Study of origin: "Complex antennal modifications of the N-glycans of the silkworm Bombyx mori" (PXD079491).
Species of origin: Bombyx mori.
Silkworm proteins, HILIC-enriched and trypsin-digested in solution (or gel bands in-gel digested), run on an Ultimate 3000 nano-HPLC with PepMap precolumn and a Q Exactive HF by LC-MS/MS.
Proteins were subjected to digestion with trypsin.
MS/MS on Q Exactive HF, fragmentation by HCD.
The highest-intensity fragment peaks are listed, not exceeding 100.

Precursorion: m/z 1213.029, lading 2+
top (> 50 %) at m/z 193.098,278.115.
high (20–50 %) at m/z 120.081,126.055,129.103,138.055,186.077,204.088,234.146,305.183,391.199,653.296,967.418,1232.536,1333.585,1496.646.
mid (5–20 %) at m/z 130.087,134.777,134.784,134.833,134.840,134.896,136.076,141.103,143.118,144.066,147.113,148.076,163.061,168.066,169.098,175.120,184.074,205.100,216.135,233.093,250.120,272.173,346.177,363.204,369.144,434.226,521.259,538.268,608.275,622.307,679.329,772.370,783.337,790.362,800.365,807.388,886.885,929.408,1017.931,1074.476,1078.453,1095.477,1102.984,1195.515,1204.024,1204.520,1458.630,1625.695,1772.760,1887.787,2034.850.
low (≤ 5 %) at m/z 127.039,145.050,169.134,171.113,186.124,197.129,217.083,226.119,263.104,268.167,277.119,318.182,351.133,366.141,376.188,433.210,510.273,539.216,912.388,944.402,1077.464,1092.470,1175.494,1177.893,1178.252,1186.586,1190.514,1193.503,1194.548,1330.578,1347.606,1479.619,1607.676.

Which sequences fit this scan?
  [Carbamidomethyl]-YGLFDFEYTHQC[Carbamidomethyl]QGTSEASK, 90%

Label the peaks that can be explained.
120.081 = immonium F, 129.103 = y1-H2O, 130.087 = y1-NH3, 136.076 = immonium Y, 143.118 = int. GL-CO, 147.113 = y1, 171.113 = int. GL, 193.098 = a1, 216.135 = y2-H2O, 217.083 = int. SE, 234.146 = y2, 250.120 = a2, 263.104 = int. FD, 277.119 = int. FE, 278.115 = b2, 305.183 = y3, 318.182 = int. GLF, 363.204 = a3, 376.188 = int. LFD, 391.199 = b3, 433.210 = int. GLFD, 434.226 = y4, 510.273 = a4, 521.259 = y5, 538.268 = b4, 539.216 = int. FDFE, 622.307 = y6, 653.296 = b5, 679.329 = y7, 772.370 = a6, 790.362 = y8-NH3, 800.365 = b6, 807.388 = y8, 886.885 = y15++, 929.408 = b7, 944.402 = y16++, 967.418 = y9, 1017.931 = y17++, 1074.476 = y18++, 1077.464 = y10-H2O, 1078.453 = y10-NH3, 1092.470 = b8, 1095.477 = y10, 1102.984 = y19++, 1204.024 = prec-H2O++, 1204.520 = prec-NH3++, 1232.536 = y11, 1330.578 = b10, 1333.585 = y12, 1458.630 = b11, 1479.619 = y13-NH3, 1496.646 = y13, 1607.676 = y14-H2O, 1625.695 = y14, 1772.760 = y15, 1887.787 = y16, 2034.850 = y17

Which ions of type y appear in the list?
y1, y2, y3, y4, y5, y6, y7, y8, y9, y10, y11, y12, y13, y14, y15, y16, y17, y18 and y19.